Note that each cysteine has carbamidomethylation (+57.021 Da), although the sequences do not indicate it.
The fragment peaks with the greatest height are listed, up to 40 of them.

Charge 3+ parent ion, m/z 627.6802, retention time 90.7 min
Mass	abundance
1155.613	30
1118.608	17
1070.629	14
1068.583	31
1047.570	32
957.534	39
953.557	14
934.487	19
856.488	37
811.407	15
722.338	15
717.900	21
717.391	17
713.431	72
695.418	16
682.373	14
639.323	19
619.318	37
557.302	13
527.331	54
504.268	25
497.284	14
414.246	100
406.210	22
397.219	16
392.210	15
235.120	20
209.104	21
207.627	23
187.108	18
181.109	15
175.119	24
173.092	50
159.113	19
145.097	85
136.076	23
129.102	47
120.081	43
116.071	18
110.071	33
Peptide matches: {"TAFKPHELTE[Methyl]SVLPAAR": 0.90}
PTMs: methylation on E10; Elemental formula: C85H137N23O25; Calculated monoisotopic mass: 1880.0156 Da; Error: +1.7 ppm; Intensity explained: 69%; Cleavages seen: 10 of 16; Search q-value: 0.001; Organism: Saccharomyces cerevisiae; Measured neutral mass: 1880.019 Da; Residues whose order the peaks leave open: T1-A2, F3-K4, P5-H6, S11-V12, P14-A16
Ions assigned:
175.119: y1
414.246: y4
207.627: y4 2+
527.331: y5
713.431: y7
856.488: y8
957.534: y9
1070.629: y10
717.391: y13 2+
173.092: b2
682.373: b6
811.407: b7
406.210: b7 2+
397.219: y4-NH3
695.418: y7-H2O
504.268: b9-H2O 2+
619.318: b11-H2O 2+
145.097: a2
159.113: int SV-CO
187.108: int SV
235.120: int PH
110.071: immonium H
120.081: immonium F

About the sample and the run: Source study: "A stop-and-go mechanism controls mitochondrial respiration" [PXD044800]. The sample was prepared from Saccharomyces cerevisiae. Sample details: material: mitochondria. Digested with trypsin. The peptides were measured on Orbitrap Exploris 480.